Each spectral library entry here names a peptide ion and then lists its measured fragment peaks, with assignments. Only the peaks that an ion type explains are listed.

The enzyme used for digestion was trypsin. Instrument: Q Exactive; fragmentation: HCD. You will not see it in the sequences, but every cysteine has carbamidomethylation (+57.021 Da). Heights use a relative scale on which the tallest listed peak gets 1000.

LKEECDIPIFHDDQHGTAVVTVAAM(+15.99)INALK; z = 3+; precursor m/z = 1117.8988
  242.186 [353] (b2)
  260.197 [194] (y2)
  276.065 [110] (internal CD)
  299.171 [109] (internal INA)
  331.234 [188] (y3)
  353.218 [116] (b3-H2O)
  371.229 [294] (b3)
  445.277 [361] (y4)
  500.272 [144] (b4)
  534.151 [165] (internal EECD)
  558.361 [168] (y5)
  641.398 [123] (y6-CH4SO)
  660.304 [129] (b5)
  712.435 [138] (y7-CH4SO)
  725.328 [158] (internal PIFHDD)
  775.329 [598] (b6)
  776.433 [184] (y7)
  783.472 [193] (y8-CH4SO)
  847.470 [322] (y8)
  860.420 [246] (a7)
  870.402 [129] (b7-H2O)
  882.541 [104] (y9-CH4SO)
  888.413 [819] (b7)
  939.427 [172] (b15++)
  946.539 [177] (y9)
  968.438 [133] (b8-NH3)
  983.588 [261] (y10-CH4SO)
  1047.585 [392] (y10)
  1053.986 [182] (b18++)
  1082.658 [236] (y11-CH4SO)
  1096.569 [346] (p-CH4SO+++)
  1098.549 [140] (b9)
  1103.519 [373] (b19++)
  1127.573 [148] (y21++)
  1146.656 [351] (y11)
  1153.047 [208] (b20++)
  1181.727 [134] (y12-CH4SO)
  1200.638 [420] (y23-CH4SO++)
  1224.132 [129] (y23-NH3++)
  1232.637 [583] (y23++)
  1233.138 [1000] (y23++ M+1)
  1244.104 [113] (b22-H2O++)
  1245.729 [162] (y12)
  1252.764 [104] (y13-CH4SO)
  1316.764 [166] (y13)
  1382.677 [111] (b11)
  1410.833 [196] (y15-CH4SO)
  1474.831 [262] (y15)
  1612.733 [175] (b13)
  1613.729 [196] (b13 M+1)
Match probability: 99%

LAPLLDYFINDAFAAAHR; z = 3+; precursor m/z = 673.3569
  157.133 [597] (a2)
  158.092 [197] (y1-NH3)
  169.097 [98] (internal AP)
  175.119 [797] (y1)
  183.149 [935] (internal PL-CO)
  185.128 [407] (b2)
  187.071 [100] (internal DA)
  191.118 [171] (internal AF-CO)
  201.123 [270] (internal LD-CO)
  211.144 [826] (internal PL)
  219.113 [83] (internal AF)
  228.134 [221] (internal IN)
  229.118 [217] (internal LD)
  230.077 [301] (internal ND)
  251.103 [207] (internal DY-CO)
  279.097 [183] (internal DY)
  282.181 [181] (b3)
  301.114 [198] (internal NDA)
  312.177 [164] (y2)
  324.228 [242] (internal PLL)
  336.682 [202] (y6++)
  342.202 [182] (internal LLD)
  343.161 [268] (internal IND)
  383.214 [405] (y3)
  392.181 [103] (internal LDY)
  426.166 [104] (internal DYF)
  439.255 [460] (internal PLLD)
  454.252 [626] (y4)
  525.289 [1000] (y5)
  602.319 [345] (internal PLLDY)
  743.394 [493] (y7)
  749.386 [557] (internal PLLDYF)
  858.421 [406] (y8)
  917.462 [103] (y16++)
  972.465 [767] (y9)
  1085.538 [350] (y10)
  1232.612 [178] (y11)
  1510.709 [182] (y13)
Match probability: 99%